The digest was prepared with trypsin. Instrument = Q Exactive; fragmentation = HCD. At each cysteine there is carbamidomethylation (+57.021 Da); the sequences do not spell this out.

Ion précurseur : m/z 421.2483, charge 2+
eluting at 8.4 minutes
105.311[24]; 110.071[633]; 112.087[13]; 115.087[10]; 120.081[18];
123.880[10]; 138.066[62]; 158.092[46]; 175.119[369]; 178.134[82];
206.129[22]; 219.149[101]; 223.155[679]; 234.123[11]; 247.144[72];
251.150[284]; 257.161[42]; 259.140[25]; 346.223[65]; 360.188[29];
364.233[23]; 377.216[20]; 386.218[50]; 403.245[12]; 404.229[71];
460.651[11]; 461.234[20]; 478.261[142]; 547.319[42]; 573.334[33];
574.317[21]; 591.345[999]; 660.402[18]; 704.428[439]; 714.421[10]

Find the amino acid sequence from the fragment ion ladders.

Precursor m/z = 421.2483, charge = 2+, neutral mass = 840.482 Da.

y ions read from the C-terminal end; the starting point is water plus a proton (19.018):
y1 175.119: +156.101 = R
y3 377.216: +202.097 = a gap, perhaps A + M, or T + T
y4 478.261: +101.045 = T
y5 591.345: +113.084 = L/I
y6 704.428: +113.083 = L/I
Spacing between the final y ion and MH+: 137.06 = H

b ions in order from the N-terminus, measured from a proton (1.007):
b2 251.150: +250.143 = a gap, perhaps H + L/I
b3 364.233: +113.083 = L/I

These steps get as far as HLLT[202.097]R, leaving the gaps open. I and L are not distinguished.

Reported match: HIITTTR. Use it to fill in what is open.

- TT: calculated 202.095, observed 202.097
Peptide mass: 840.482 Da (calculated).

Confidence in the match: secure
Assignments: 110.07 = imm H | 112.09 = imm R-NH3 | 158.09 = y1-NH3 | 175.12 = y1 | 223.16 = a2 | 251.15 = b2 | 259.14 = y2-NH3 | 346.22 = b3-H2O | 360.19 = y3-NH3 | 364.23 = b3 | 377.22 = y3 | 461.23 = y4-NH3 | 478.26 = y4 | 573.33 = y5-H2O | 574.32 = y5-NH3 | 591.35 = y5 | 704.43 = y6